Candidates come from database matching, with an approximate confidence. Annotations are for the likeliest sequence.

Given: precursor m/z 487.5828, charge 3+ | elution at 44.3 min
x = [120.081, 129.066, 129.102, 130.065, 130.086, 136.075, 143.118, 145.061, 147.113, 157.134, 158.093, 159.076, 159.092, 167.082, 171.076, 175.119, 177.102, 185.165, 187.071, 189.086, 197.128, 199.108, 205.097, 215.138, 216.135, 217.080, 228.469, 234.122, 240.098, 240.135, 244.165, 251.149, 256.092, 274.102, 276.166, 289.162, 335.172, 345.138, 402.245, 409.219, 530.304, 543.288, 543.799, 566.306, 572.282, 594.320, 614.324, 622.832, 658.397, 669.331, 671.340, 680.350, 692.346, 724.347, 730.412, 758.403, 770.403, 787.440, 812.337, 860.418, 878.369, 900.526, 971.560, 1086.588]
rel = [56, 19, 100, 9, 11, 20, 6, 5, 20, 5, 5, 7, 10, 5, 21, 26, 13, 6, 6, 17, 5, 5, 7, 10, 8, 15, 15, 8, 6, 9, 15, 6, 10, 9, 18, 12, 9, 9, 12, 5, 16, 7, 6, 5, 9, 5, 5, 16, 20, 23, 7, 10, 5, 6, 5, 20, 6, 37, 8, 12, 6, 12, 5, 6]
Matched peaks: 175.119 -> y1, 289.162 -> y3, 402.245 -> y4, 530.304 -> y5, 658.397 -> y6, 787.440 -> y7, 900.526 -> y8, 971.560 -> y9, 1086.588 -> y10, 543.799 -> y10(2+), 594.320 -> y11(2+), 622.832 -> y12(2+), 680.350 -> y13(2+), 217.080 -> b2, 274.102 -> b3, 158.093 -> y1-NH3, 614.324 -> y12-NH3(2+), 671.340 -> y13-H2O(2+), 256.092 -> b3-H2O, 189.086 -> a2, 345.138 -> internal-GTDA
Match: TDGTDAIEKQLGGR
Chance of being right: 0.99
Lower-ranked matches: none in contention
Mods: none; Molecular formula: C59H101N19O24; Calculated monoisotopic mass: 1459.7267 Da; Precursor error: -0.1 ppm; Taxon: Homo sapiens; Measured neutral mass: 1459.727 Da; Order not fixed by the main ion series: none

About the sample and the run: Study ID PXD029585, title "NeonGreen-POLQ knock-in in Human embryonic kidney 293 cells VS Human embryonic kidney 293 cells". Organism: Homo sapiens. Experimental condition: strain: HEK-293T; material: nuclear extract; extract: mNeonGreen-Trap immunoprecipitation. Proteolytic enzyme: trypsin. Acquisition details: instrument Orbitrap Exploris 480, fragmentation HCD.